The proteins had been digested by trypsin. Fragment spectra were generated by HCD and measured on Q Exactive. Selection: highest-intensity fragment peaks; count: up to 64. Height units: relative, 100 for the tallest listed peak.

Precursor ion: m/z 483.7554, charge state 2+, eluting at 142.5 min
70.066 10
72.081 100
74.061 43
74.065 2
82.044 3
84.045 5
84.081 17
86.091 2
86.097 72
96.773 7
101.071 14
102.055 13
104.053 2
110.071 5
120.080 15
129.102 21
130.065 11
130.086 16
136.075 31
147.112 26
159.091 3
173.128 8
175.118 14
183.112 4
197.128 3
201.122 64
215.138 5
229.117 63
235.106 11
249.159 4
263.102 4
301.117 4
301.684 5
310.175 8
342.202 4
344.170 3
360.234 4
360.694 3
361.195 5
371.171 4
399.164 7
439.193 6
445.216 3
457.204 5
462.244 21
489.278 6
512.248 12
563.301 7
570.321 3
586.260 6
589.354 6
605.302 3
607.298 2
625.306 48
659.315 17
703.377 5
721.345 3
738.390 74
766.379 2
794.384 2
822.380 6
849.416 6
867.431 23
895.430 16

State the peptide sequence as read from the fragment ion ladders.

The neutral mass is 965.496 Da for the 2+ precursor at m/z 483.7554.

y ions: C-terminus first, starting mass water plus a proton (19.018):
y1 175.118: +156.100 = R
y2 361.195: +186.077 = W
y3 462.244: +101.049 = T
y4 625.306: +163.062 = Y
y5 738.390: +113.084 = L/I
y6 867.431: +129.041 = E
Final y -> MH+: 99.07 = V

b-ion ladder, read starting at the N-terminus, from a single proton (1.007):
b2 229.117: +228.110 = a gap, perhaps D + L/I, or E + V, or M + P
b3 342.202: +113.085 = L/I

Peptide match VEIYTWR; calc. mass 965.497 Da. Telling L from I takes more than these masses.

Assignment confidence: 99%
Labelled peaks: 72.081 = immonium V | 74.061 = immonium T | 84.045 = immonium E-18 | 86.097 = immonium L/I | 102.055 = immonium E | 136.075 = immonium Y | 159.091 = immonium W | 175.118 = y1 | 201.122 = a2 | 229.117 = b2 | 342.202 = b3 | 344.170 = y2-17 | 360.694 = y5-18(2+) | 361.195 = y2 | 445.216 = y3-17 | 462.244 = y3 | 607.298 = y4-18 | 625.306 = y4 | 738.390 = y5 | 849.416 = y6-18 | 867.431 = y6